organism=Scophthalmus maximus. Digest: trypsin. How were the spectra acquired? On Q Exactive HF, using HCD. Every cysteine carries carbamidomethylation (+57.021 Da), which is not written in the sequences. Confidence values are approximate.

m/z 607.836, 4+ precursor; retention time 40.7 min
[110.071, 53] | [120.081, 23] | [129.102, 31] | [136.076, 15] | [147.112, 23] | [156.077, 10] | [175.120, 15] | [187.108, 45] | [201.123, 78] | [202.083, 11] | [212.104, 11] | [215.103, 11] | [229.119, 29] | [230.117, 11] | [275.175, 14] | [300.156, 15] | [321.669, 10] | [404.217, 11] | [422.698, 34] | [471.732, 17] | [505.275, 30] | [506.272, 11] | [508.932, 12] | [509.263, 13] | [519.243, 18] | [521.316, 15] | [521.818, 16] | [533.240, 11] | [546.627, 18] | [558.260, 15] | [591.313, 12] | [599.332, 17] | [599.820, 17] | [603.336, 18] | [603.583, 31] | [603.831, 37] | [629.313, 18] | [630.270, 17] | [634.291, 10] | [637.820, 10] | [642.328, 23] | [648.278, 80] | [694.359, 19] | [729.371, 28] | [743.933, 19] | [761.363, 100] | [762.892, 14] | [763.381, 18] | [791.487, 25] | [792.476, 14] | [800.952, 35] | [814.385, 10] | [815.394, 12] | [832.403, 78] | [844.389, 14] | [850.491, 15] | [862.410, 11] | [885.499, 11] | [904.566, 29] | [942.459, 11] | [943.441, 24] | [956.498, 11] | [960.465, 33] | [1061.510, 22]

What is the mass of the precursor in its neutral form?
2427.315 Da, which is the difference m/z − 1.00728 multiplied by 4.

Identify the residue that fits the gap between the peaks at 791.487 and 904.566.
Gap of 113.079 observed, consistent with residue mass 113.084 for leucine or isoleucine (L/I).

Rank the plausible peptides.
VRPVPLELHIQGFNVSHTQTR
Confidence: 0.99

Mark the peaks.
175.120 -> y1, 404.217 -> y3, 505.275 -> y4, 642.328 -> y5, 321.669 -> y5^2+, 729.371 -> y6, 942.459 -> y8, 471.732 -> y8^2+, 637.820 -> y11^2+, 694.359 -> y12^2+, 762.892 -> y13^2+, 508.932 -> y13^3+, 546.627 -> y14^3+, 275.175 -> b5^2+, 791.487 -> b7, 904.566 -> b8, 521.316 -> b9^2+, 743.933 -> b13^2+, 800.952 -> b14^2+, 850.491 -> b15^2+, 629.313 -> y11-NH3^2+, 120.081 -> b2-NH3^2+, 885.499 -> b16-NH3^2+, 603.336 -> precursor-H2O^4+, 603.583 -> precursor-NH3^4+, 110.071 -> imm(H), 509.263 -> y13^3+ isotope, 521.818 -> b9^2+ isotope, 603.831 -> precursor-NH3^4+ isotope

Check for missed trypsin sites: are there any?
No, none.